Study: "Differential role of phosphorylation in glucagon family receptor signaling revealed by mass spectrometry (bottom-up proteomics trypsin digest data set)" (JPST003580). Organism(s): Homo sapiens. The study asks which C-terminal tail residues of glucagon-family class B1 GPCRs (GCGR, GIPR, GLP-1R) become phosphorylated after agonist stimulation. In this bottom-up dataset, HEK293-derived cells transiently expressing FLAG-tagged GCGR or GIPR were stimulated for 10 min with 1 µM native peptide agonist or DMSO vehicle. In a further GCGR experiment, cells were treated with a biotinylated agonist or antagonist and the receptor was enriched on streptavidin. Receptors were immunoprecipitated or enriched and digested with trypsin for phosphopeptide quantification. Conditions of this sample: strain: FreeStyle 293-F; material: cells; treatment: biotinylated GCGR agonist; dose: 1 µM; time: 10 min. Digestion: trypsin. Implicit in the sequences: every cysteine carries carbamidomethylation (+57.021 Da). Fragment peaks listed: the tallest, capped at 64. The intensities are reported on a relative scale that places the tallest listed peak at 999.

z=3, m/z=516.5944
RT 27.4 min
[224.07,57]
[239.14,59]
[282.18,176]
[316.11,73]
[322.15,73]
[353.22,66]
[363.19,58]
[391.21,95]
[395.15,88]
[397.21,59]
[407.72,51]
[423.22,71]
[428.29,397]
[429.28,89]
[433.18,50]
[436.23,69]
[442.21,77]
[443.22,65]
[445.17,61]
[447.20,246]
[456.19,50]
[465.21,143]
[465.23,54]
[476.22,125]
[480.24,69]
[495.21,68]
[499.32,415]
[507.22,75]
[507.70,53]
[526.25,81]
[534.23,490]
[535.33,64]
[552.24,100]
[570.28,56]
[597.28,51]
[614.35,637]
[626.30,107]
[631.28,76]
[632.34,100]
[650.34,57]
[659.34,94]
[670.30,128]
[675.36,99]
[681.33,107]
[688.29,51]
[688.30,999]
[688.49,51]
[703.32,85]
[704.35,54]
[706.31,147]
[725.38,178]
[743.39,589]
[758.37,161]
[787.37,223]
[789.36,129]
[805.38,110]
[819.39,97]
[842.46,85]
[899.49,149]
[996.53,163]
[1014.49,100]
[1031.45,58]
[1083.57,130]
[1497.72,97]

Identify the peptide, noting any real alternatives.
ETPHSPGVEDAPIAK
Match probability: 99%

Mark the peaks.
| m/z | ion |
|---|---|
| 282.18 | internal-API |
| 316.11 | internal-EDA |
| 428.29 | y4 |
| 447.20 | b4-H2O |
| 465.21 | b4 |
| 476.22 | internal-PHSPG |
| 499.32 | y5 |
| 534.23 | b5-H2O |
| 552.24 | b5 |
| 614.35 | y6 |
| 631.28 | b6-H2O |
| 650.34 | y13-H2O 2+ |
| 659.34 | y13 2+ |
| 688.30 | b7-H2O |
| 706.31 | b7 |
| 725.38 | y7-H2O |
| 743.39 | y7 |
| 787.37 | b8-H2O |
| 805.38 | b8 |
| 842.46 | y8 |
| 899.49 | y9 |
| 996.53 | y10 |
| 1083.57 | y11 |

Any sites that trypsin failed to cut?
None.

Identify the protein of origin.
LIM domain and actin-binding protein 1 (LIMA1, Q9UHB6), residues 486 to 500.